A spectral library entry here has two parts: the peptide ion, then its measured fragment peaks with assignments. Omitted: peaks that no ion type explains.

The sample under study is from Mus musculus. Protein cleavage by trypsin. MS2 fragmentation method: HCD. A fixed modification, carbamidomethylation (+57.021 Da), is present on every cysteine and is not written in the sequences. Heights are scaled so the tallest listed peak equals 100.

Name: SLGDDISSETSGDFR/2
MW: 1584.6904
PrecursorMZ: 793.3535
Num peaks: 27
120.081 5 immonium F
173.056 4 int(GD)
173.129 91 a2
175.119 11 y1
201.123 42 b2
258.145 7 b3
286.140 4 int(LGD)
288.083 18 int(GDD)
298.140 4 int(DIS-H2O)
316.150 4 int(DIS)
322.188 84 y2
355.161 8 b4-H2O
373.172 13 b4
401.167 9 int(LGDD)
470.188 13 b5-H2O
488.199 18 b5
494.237 4 y4
581.269 10 y5
682.315 23 y6
811.360 13 y7
898.391 34 y8
967.406 6 y9-H2O
985.423 100 y9
1098.508 18 y10
1213.531 14 y11
1328.558 6 y12
1385.584 24 y13
Confidence in the match: high